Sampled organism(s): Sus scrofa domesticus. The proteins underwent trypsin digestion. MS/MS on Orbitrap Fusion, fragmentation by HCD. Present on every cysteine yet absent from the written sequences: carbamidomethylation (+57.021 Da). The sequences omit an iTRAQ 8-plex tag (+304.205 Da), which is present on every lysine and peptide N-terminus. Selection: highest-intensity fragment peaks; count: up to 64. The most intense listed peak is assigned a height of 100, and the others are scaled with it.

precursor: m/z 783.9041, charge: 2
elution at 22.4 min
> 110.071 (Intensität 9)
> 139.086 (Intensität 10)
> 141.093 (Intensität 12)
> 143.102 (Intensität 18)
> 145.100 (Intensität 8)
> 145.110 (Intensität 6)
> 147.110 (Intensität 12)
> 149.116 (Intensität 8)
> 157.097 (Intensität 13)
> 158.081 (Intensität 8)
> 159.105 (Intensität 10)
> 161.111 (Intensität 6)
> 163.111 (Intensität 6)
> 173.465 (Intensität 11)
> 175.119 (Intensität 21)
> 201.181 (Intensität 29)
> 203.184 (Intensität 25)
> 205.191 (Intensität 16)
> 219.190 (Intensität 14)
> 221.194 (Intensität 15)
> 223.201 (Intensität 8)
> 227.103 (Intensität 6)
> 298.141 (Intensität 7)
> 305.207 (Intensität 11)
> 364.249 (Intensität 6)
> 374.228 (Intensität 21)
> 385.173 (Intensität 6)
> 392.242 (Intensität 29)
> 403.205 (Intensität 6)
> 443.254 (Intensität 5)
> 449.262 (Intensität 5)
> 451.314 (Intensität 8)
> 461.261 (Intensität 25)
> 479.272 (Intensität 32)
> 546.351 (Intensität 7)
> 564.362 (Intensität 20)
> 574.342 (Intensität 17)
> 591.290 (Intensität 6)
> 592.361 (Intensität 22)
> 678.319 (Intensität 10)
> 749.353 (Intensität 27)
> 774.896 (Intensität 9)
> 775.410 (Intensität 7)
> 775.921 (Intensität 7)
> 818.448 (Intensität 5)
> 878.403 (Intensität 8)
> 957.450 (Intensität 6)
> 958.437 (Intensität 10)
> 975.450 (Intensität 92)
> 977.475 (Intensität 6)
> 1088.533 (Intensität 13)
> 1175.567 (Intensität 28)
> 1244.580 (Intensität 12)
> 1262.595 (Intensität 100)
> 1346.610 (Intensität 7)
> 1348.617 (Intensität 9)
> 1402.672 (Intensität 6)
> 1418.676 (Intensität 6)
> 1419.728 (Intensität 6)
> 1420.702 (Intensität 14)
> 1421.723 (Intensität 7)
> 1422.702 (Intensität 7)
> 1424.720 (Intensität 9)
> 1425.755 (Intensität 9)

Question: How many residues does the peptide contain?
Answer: 13 residues long.

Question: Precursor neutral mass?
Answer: 1565.794 Da, the result of (m/z minus 1.00728) times 2.

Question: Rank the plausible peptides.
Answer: SSLPEASSTGGNR
Certainty: secure
Next best: none found

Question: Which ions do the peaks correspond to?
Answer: {"175.119": "y(1)", "403.205": "y(4)", "591.290": "y(6)", "678.319": "y(7)", "749.353": "y(8)", "878.403": "y(9)", "975.450": "y(10)", "1088.533": "y(11)", "1175.567": "y(12)", "392.242": "b(1)", "479.272": "b(2)", "592.361": "b(3)", "461.261": "b(2)-H2O", "364.249": "a(1)", "564.362": "a(3)", "774.896": "prec-H2O++", "227.103": "int PE", "298.141": "int PEA", "385.173": "int PEAS"}

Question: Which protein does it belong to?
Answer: Proline rich basic protein 1 (PROB1, A0A8D1AE57), residues 428 to 440; the same sequence is also encoded elsewhere (other genes: 4).

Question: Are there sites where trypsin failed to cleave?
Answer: Missed cleavages: none.

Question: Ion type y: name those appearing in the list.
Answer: y1, y4, y6, y7, y8, y9, y10, y11 and y12.

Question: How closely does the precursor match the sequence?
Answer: Theory gives m/z 783.9049; the error is then -1.0 ppm.